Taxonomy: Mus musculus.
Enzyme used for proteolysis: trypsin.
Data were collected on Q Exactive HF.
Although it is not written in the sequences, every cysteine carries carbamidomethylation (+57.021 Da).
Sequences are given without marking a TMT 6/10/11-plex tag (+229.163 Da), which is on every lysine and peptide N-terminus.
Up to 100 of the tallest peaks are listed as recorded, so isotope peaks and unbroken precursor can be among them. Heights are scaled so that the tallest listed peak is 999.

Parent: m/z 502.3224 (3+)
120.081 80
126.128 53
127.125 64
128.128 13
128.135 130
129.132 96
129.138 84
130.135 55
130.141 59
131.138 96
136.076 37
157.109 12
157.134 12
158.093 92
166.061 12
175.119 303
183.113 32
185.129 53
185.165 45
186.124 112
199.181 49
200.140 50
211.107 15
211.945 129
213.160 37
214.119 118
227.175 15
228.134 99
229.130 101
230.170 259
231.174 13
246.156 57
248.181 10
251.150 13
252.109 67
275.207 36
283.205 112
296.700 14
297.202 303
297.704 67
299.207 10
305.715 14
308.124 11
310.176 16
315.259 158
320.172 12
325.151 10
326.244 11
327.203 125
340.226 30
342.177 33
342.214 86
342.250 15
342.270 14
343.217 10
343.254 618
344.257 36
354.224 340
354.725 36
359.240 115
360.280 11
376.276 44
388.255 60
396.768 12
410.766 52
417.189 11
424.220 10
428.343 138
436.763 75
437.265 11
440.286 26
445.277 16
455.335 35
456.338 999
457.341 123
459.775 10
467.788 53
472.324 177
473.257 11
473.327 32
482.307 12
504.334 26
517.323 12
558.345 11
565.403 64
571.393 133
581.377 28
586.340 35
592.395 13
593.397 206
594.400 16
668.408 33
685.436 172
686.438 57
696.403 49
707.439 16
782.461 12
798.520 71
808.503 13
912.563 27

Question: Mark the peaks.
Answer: 175.119 [y1 +R], 246.156 [y2 +A], 359.240 [y3 +L], 472.324 [y4 +I], 571.393 [y5 +V], 685.436 [y6 +N], 798.520 [y7 +L], 912.563 [y8 +N], 343.254 [b1 +L], 456.338 [b2 +I], 593.397 [b3 +H], 297.202 [b3^2], 707.439 [b4 +N], 354.224 [b4^2], 410.766 [b5^2 +L], 467.788 [b6^2 +N], 517.323 [b7^2 +V], 157.109 [y1-H2O], 158.093 [y1-NH3], 229.130 [y2-NH3], 342.214 [y3-NH3], 668.408 [y6-NH3], 315.259 [a1], 428.343 [a2], 565.403 [a3], 157.134 [int. LA-CO], 185.129 [int. LA], 185.165 [int. VI-CO], 186.124 [int. NV-CO], 199.181 [int. IL-CO], 200.140 [int. NL-CO], 213.160 [int. VI], 214.119 [int. NV], 227.175 [int. IL], 228.134 [int. NL], 251.150 [int. IH], 252.109 [int. HN], 326.244 [int. VIL], 327.203 [int. LNV], 342.177 [int. NLN], 440.286 [int. LNVI], 230.170 [cleaved tag], 126.128 [reporter], 127.125 [reporter], 128.128 [reporter], 128.135 [reporter], 129.132 [reporter], 129.138 [reporter], 130.135 [reporter], 130.141 [reporter], 131.138 [reporter], 231.174 [cleaved tag M+1], 297.704 [b3^2 M+1], 343.217 [y3-NH3 M+1], 344.257 [b1 M+1], 354.725 [b4^2 M+1], 457.341 [b2 M+1], 473.327 [y4 M+1], 594.400 [b3 M+1], 686.438 [y6 M+1]

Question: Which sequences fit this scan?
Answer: LIHNLNVILAR (99%)